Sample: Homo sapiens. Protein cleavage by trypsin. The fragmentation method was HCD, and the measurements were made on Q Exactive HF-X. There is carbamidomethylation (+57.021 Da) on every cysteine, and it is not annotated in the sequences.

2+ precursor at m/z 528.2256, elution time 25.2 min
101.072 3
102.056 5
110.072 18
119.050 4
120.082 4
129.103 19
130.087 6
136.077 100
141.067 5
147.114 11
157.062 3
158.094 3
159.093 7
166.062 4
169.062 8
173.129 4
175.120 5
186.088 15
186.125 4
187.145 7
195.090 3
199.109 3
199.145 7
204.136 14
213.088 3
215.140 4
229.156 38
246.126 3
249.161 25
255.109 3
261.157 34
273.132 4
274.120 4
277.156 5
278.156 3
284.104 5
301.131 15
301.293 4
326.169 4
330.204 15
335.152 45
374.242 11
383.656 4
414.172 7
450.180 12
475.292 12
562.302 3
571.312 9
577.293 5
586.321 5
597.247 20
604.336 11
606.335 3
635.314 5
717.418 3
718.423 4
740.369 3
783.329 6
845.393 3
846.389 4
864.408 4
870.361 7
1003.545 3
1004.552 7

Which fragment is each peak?
y1 +R (175.120) | y2 +C (335.152) | y3 +N(+0.98) (450.180) | y4 +F (597.247) | y5 +W (783.329) | y6 +S (870.361) | b2 +AN (186.088) | y5-NH3++ (383.656) | b2-NH3 (169.062) | b3-H2O (255.109) | a2 (158.094) | immonium F (120.082) | immonium W (159.093)

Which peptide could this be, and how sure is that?
ANSWFN(+0.98)CR (99%)